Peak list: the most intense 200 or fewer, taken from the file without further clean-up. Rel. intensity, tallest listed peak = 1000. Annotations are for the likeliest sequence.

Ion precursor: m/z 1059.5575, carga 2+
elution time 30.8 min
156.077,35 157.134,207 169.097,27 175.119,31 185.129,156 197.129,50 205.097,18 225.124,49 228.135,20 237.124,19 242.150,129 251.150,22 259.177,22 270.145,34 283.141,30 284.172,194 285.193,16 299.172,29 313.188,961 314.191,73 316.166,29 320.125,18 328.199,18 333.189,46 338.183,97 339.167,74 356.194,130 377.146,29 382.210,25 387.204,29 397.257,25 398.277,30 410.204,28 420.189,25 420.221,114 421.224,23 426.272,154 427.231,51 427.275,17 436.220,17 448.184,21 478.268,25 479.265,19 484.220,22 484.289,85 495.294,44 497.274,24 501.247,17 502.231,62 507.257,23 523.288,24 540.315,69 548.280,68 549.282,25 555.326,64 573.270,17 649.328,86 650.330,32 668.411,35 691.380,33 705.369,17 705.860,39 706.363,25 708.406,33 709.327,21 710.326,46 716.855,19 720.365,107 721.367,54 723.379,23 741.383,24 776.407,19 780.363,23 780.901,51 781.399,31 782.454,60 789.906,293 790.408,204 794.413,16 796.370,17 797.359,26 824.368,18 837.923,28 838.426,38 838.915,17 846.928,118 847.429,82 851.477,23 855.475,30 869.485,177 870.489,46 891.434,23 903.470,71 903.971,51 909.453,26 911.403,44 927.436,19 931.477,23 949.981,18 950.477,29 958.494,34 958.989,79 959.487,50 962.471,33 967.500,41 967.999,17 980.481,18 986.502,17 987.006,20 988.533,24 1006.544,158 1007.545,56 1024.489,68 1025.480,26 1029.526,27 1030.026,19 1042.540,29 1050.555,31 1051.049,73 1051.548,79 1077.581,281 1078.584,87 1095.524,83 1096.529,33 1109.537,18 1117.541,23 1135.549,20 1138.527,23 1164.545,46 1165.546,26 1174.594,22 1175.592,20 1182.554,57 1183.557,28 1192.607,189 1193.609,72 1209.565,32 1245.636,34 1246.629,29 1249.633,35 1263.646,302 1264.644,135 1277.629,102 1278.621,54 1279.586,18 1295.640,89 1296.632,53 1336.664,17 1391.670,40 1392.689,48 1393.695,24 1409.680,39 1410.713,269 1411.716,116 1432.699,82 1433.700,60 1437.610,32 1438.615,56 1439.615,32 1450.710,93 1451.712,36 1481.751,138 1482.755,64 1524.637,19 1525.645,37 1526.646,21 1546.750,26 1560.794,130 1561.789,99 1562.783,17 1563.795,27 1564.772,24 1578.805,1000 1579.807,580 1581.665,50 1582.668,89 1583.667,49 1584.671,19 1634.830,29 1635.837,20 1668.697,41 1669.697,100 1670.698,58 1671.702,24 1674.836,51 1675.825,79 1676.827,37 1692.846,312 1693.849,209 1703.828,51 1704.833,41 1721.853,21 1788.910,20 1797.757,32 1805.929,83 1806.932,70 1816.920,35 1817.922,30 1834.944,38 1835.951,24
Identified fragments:
284.172,y2
397.257,y3
484.289,y4
555.326,y5
668.411,y6
782.454,y7
869.485,y8
1006.544,y9
1077.581,y10
1192.607,y11
1263.646,y12
1410.713,y13
705.860,y13²⁺
1481.751,y14
741.383,y14²⁺
1578.805,y15
789.906,y15²⁺
1692.846,y16
846.928,y16²⁺
1805.929,y17
903.470,y17²⁺
967.500,y18²⁺
185.129,b2
313.188,b3
426.272,b4
540.315,b5
708.406,b7
855.475,b8
1249.633,b12
1336.664,b13
1450.710,b14
1563.795,b15
1634.830,b16
1721.853,b17
1834.944,b18
986.502,b19²⁺
851.477,y8-H2O
988.533,y9-H2O
1174.594,y11-H2O
1245.636,y12-H2O
1560.794,y15-H2O
780.901,y15-H2O²⁺
1674.836,y16-H2O
1675.825,y16-NH3
837.923,y16-H2O²⁺
1788.910,y17-NH3
958.494,y18-H2O²⁺
958.989,y18-NH3²⁺
523.288,b5-NH3
691.380,b7-NH3
1432.699,b14-H2O
716.855,b14-H2O²⁺
157.134,a2
285.193,a3
398.277,a4
1050.555,prec-H2O²⁺
1051.049,prec-NH3²⁺
169.097,PA internal
228.135,IN internal
242.150,IQ internal
251.150,IH internal
283.141,NPA internal
299.172,NLA internal
316.166,PAF internal
338.183,SIH internal
356.194,QIN internal
387.204,PAFA internal
502.231,PAFAD internal
573.270,PAFADA internal
314.191,b3 M+1
427.275,b4 M+1
706.363,y13²⁺ M+1
781.399,y15-H2O²⁺ M+1
790.408,y15²⁺ M+1
838.426,y16-H2O²⁺ M+1
847.429,y16²⁺ M+1
870.489,y8 M+1
903.971,y17²⁺ M+1
959.487,y18-NH3²⁺ M+1
967.999,y18²⁺ M+1
987.006,b19²⁺ M+1
1007.545,y9 M+1
1051.548,prec-NH3²⁺ M+1
1078.584,y10 M+1
1175.592,y11-H2O M+1
1193.609,y11 M+1
1246.629,y12-H2O M+1
1264.644,y12 M+1
1411.716,y13 M+1
1433.700,b14-H2O M+1
1451.712,b14 M+1
1482.755,y14 M+1
1561.789,y15-H2O M+1
1562.783,y15-H2O M+2
1579.807,y15 M+1
1635.837,b16 M+1
1676.827,y16-NH3 M+1
1693.849,y16 M+1
1806.932,y17 M+1
1835.951,b18 M+1
Candidates: {"AIQINPAFADAHSNLASIHK": "99%"}
Calculated monoisotopic mass: 2117.1018 Da; Intensity explained: 73%; Bonds covered: 18 of 19; Protein: UDP-N-acetylglucosamine--peptide N-acetylglucosaminyltransferase 110 kDa subunit (OGT, O15294); Protein positions: 421-440; Taxon: Homo sapiens; Neutral mass: 2117.100 Da

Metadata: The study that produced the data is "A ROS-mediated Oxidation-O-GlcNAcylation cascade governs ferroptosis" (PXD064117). Taxonomy: Homo sapiens. The study examines how ferroptosis-induced reactive oxygen species oxidise and activate O-GlcNAc transferase (OGT), which O-GlcNAcylates FOXK2 to drive SLC7A11 transcription and ferroptosis resistance in hepatocellular carcinoma. Immunoprecipitated FOXK2 and gel-purified OGT were digested and analysed by LC-MS/MS to map O-GlcNAcylation and oxidation sites. Sample details: material: gel band of OGT protein; extract: SDS-PAGE in-gel trypsin digest. Proteolysis was carried out with trypsin. Run on Orbitrap Fusion Lumos, fragmented with HCD.